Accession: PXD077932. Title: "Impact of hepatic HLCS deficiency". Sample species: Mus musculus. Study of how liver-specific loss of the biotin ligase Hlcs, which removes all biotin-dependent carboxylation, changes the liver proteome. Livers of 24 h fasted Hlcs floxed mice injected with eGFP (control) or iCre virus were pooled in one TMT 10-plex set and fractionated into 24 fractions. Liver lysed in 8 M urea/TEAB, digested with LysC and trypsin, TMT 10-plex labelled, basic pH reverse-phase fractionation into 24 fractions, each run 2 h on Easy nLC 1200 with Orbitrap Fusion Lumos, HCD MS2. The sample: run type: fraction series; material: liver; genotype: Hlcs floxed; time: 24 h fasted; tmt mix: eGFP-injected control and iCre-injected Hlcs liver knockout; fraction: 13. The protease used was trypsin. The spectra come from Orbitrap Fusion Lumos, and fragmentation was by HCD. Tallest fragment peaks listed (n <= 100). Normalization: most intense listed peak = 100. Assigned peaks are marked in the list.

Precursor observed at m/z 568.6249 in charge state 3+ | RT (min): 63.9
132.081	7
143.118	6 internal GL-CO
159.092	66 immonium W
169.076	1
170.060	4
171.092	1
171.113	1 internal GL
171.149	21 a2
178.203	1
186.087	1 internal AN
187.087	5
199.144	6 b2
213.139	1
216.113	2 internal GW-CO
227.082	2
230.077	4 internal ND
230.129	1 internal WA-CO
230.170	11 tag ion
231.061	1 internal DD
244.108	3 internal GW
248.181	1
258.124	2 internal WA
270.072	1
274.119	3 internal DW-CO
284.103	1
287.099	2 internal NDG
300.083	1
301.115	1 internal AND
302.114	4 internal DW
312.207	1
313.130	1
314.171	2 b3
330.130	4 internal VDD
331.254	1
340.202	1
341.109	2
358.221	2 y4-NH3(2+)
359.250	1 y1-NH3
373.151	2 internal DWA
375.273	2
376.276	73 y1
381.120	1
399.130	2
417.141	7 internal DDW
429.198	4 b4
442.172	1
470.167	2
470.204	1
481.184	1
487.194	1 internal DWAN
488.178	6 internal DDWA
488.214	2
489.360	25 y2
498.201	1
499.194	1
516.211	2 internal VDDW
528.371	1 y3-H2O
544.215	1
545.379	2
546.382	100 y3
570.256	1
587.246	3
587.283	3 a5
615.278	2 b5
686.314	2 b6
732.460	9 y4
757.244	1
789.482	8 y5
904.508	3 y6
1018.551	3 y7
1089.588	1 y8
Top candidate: VVDDWANDGWGLK[TMT6plex]
Assignment confidence: 99%
Calculated monoisotopic mass: 1702.8518 Da
Error: +0.6 ppm
Share of listed intensity explained: 87%
Backbone bonds with an ion: 11 of 12
Source protein: Calnexin (Canx, P35564)
Residues: 447-459
Protein's organism: Mus musculus
Observed mass: 1702.853 Da
Residues the ladder does not order: none